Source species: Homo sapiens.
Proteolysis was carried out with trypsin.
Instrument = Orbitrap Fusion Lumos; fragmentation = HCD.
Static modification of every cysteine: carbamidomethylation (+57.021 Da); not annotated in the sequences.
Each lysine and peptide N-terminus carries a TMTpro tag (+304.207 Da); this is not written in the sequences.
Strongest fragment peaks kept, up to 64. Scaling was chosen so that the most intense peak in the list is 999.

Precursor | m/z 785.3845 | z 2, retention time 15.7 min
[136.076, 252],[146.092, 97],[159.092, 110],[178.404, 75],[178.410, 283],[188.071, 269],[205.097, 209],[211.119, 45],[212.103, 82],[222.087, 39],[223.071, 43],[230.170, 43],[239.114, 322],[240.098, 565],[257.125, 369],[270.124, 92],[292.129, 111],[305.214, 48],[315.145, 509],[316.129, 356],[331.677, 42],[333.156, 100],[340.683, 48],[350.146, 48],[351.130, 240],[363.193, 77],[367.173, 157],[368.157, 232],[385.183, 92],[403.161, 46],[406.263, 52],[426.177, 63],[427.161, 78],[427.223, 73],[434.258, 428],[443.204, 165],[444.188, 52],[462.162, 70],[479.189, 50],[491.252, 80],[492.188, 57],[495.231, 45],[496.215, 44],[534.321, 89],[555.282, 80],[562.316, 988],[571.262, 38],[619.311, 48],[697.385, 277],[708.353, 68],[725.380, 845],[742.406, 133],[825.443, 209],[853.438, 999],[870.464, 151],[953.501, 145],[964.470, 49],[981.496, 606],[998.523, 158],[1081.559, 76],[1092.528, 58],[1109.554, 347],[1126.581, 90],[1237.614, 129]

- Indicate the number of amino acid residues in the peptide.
  It has 9 residues.

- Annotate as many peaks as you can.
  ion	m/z
y1	205.097
y2	333.156
b1	434.258
b2	562.316
b3	725.380
b4	853.438
b5	981.496
b6	1109.554
b7	1237.614
y2-H2O	315.145
y2-NH3	316.129
y3-H2O	443.204
y3-NH3	444.188
y4-H2O	571.262
b3-NH3	708.353
b5-NH3	964.470
b6-NH3	1092.528
a1	406.263
a2	534.321
a3	697.385
a4	825.443
a5	953.501
a6	1081.559
internal QQ	257.125
internal QY	292.129
internal QQQ	385.183
Y immonium	136.076
W immonium	159.092
intact tag	305.214

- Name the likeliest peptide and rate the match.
  EQYQQQQQW (high, 99%)

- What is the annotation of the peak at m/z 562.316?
  The ion b2 gives the peak at m/z 562.316; it corresponds to the first 2 residues (EQ), charge 1+.

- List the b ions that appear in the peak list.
  b1, b2, b3, b4, b5, b6 and b7.

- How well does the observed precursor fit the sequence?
  Calculated m/z 785.3845 implies an error of 0.0 ppm.

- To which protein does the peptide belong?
  Heterogeneous nuclear ribonucleoprotein D0 (HNRNPD, Q14103), residues 261 to 269.